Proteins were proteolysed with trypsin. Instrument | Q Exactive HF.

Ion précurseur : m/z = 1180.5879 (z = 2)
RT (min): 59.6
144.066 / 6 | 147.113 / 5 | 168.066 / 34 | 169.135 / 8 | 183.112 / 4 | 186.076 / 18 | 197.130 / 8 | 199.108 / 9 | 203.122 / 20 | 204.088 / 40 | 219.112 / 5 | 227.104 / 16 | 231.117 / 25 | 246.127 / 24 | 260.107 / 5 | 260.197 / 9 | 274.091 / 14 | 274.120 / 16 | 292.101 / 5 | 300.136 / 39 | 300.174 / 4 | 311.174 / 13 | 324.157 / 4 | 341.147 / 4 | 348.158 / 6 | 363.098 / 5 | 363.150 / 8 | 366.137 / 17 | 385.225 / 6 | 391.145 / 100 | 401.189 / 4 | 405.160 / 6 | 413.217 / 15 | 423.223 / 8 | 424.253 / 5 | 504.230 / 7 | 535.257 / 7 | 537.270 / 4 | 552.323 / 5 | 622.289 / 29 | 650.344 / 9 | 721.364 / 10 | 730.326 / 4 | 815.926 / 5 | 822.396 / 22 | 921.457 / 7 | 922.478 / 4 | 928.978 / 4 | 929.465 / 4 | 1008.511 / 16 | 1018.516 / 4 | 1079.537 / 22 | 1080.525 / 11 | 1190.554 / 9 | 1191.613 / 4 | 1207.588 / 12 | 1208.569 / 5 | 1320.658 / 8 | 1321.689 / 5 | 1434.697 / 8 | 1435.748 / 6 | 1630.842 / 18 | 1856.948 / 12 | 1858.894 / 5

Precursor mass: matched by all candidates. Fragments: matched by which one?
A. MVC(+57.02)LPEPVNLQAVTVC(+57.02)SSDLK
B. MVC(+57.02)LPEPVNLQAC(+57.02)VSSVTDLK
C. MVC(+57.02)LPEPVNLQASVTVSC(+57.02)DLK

The answer is MVC(+57.02)LPEPVNLQASVTVSC(+57.02)DLK, option C. Matching the b and y ions to the spectrum gives 15 for A, 15 for B and 20 for C.

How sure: secure, 99%
Fragment ions:
m/z 147.113: y1+
m/z 169.135: internal PV-CO
m/z 197.130: internal PV
m/z 199.108: internal PE-CO
m/z 203.122: a2+
m/z 227.104: internal PE
m/z 231.117: b2+
m/z 246.127: internal C(+57.02)L-CO
m/z 260.107: internal VC(+57.02)
m/z 260.197: y2+
m/z 274.120: internal C(+57.02)L
m/z 324.157: internal PEP
m/z 363.098: internal SC(+57.02)D
m/z 363.150: a3+
m/z 391.145: b3+
m/z 423.223: internal PEPV
m/z 424.253: internal PVNL
m/z 504.230: b4+
m/z 535.257: y4+
m/z 537.270: internal PEPVN
m/z 622.289: y5+
m/z 721.364: y6+
m/z 730.326: b6+
m/z 815.926: y15++
m/z 822.396: y7+
m/z 921.457: y8+
m/z 928.978: y17++
m/z 1008.511: y9+
m/z 1079.537: y10+
m/z 1190.554: y11-NH3+
m/z 1207.588: y11+
m/z 1320.658: y12+
m/z 1434.697: y13+
m/z 1630.842: y15+
m/z 1856.948: y17+